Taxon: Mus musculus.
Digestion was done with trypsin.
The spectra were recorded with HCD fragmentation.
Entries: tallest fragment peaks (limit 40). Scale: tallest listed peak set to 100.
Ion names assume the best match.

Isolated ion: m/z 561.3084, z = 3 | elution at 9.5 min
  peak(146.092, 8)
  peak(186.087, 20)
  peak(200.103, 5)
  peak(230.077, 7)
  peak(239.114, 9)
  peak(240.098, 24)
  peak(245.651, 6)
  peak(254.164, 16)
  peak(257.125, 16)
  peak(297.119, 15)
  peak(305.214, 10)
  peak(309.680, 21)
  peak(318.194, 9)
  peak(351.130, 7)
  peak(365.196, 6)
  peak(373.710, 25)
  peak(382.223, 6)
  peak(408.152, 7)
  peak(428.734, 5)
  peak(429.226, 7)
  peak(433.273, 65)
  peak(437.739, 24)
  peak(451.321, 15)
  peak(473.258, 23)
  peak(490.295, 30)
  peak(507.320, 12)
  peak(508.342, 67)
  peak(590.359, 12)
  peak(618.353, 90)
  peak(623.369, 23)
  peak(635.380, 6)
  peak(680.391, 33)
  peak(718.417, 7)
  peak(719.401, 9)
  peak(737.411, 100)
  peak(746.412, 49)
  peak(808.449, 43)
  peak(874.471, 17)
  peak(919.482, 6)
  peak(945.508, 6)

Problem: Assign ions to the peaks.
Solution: 451.321 = y(1); 508.342 = y(2); 623.369 = y(3); 680.391 = y(4); 737.411 = y(5); 808.449 = y(6); 433.273 = b(1); 490.295 = b(2); 618.353 = b(3); 746.412 = b(4); 874.471 = b(5); 945.508 = b(6); 719.401 = y(5)-H2O; 919.482 = y(7)-NH3; 590.359 = a(3); 718.417 = a(4); 186.087 = internal GQ; 200.103 = internal QA; 230.077 = internal GGD; 257.125 = internal QQ; 305.214 = tag ion

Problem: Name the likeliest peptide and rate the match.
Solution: (+304.21)-QGQQQAGGDGK(+304.21), 99%

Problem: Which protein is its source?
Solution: Heterogeneous nuclear ribonucleoprotein U (Hnrnpu, Q8VEK3), residues 200 to 210.